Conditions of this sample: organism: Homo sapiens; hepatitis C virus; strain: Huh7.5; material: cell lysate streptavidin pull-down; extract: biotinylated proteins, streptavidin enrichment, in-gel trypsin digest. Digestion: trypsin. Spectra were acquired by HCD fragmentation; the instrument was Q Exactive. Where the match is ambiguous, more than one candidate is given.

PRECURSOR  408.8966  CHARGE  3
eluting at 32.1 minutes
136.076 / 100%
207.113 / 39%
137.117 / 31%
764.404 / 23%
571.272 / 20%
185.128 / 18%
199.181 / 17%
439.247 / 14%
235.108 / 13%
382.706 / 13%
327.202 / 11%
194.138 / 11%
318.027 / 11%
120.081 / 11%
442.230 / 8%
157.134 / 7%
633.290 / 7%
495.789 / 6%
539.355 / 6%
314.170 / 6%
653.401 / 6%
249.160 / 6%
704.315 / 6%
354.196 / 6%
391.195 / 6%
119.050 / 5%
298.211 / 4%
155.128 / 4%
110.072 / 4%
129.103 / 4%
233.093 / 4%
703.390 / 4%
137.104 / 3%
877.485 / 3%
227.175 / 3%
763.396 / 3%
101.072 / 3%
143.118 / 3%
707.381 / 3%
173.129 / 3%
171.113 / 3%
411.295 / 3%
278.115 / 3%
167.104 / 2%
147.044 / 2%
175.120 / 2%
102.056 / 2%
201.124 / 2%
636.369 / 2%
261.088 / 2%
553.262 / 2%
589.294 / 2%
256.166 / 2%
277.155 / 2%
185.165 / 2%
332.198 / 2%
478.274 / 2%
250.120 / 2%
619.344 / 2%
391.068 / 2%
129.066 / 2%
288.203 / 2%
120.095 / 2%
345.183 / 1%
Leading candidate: AYLLGK(+8.01)EDAAR(+10.01) 99%
Mods: a heavy SILAC label on K6 and a heavy SILAC label on R11 | Calculated mass: 1223.6629 Da | Mass error: +4.1 ppm | Explained intensity: 65% | Protein match: Sequestosome-1 (SQSTM1, Q13501) | Position in protein: 8-18 | Precursor neutral mass: 1223.668 Da | Residues whose order the peaks leave open: A1-Y2
Marked peaks:
102.056  E immonium
136.076  Y immonium
143.118  int(LG-CO)
171.113  int(LG)
185.128  y1
194.138  int(GK(+8.01))
199.181  int(LL-CO)
207.113  a2
227.175  int(LL)
235.108  b2
249.160  int(YL-CO)
256.166  y2
277.155  int(YL)
327.202  y3
354.196  y6 2+
382.706  y7 2+
439.247  y8 2+
442.230  y4
495.789  y9 2+
553.262  y5-H2O
571.272  y5
707.381  y6
764.404  y7
877.485  y8